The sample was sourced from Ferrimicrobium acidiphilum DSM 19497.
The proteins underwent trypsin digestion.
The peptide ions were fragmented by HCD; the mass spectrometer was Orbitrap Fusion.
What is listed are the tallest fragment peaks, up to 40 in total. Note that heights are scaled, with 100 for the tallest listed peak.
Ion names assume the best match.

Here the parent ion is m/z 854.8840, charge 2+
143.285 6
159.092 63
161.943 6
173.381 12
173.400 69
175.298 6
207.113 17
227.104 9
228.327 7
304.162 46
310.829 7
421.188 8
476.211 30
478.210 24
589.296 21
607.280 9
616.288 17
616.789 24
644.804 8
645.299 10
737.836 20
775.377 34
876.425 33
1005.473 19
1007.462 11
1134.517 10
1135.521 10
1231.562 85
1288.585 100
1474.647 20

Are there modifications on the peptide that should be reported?
No.

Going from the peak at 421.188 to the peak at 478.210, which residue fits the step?
For a gap of 57.022, the match is glycine (G), with residue mass 57.021.

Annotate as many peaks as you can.
304.162 [y2 +ER], 476.211 [y4 +GD], 589.296 [y5 +L], 775.377 [y6 +W], 876.425 [y7 +T], 1005.473 [y8 +E], 1134.517 [y9 +E], 1231.562 [y10 +P], 616.288 [y10^2], 1288.585 [y11 +G], 644.804 [y11^2], 737.836 [y12^2 +W], 421.188 [b3 +AYW], 478.210 [b4 +G], 607.280 [y10-18^2], 207.113 [a2], 227.104 [internal PE], 159.092 [Imm-W], 616.789 [y10^2 M+1], 1135.521 [y9 M+1]

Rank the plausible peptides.
1. AYWGPEETWLGDER (prob. 99%)